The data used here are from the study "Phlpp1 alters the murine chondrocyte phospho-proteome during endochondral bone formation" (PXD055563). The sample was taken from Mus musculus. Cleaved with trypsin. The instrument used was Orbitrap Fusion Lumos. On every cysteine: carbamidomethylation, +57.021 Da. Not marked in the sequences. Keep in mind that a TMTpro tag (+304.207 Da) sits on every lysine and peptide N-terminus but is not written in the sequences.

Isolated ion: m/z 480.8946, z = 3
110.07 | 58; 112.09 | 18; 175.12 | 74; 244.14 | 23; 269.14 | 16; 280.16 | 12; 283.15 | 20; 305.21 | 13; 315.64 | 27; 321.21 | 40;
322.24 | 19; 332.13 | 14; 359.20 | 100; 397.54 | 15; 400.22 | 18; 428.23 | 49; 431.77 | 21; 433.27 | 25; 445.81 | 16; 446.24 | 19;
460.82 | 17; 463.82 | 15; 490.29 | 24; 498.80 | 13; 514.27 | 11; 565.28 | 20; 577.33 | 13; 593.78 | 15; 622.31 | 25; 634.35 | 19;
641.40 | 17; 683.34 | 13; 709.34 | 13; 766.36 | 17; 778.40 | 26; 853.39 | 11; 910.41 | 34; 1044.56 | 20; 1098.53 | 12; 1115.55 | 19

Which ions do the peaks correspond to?
  175.12 y1
  359.20 y3
  332.13 y5 2+
  433.27 b1
  490.29 b2
  577.33 b3
  634.35 b4
  778.40 b6
  244.14 y2-H2O
  428.23 y4-H3PO4
  565.28 y5-H3PO4
  283.15 y5-H3PO4 2+
  622.31 y6-H3PO4
  709.34 y7-H3PO4
  766.36 y8-H3PO4
  853.39 y9-H3PO4
  910.41 y10-H3PO4
  110.07 H immonium
  112.09 R-NH3 immonium
  305.21 cleaved tag

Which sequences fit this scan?
1. QGSGSGHS[Phospho]PSR (prob. 90%)

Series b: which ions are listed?
b1, b2, b3, b4 and b6.

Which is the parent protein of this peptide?
Hornerin (HRNR, Q86YZ3, Homo sapiens), residues 768 to 778.

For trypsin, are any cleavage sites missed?
Missed sites: 0.

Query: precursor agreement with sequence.
We calculate m/z 480.8899, so the error is +9.7 ppm.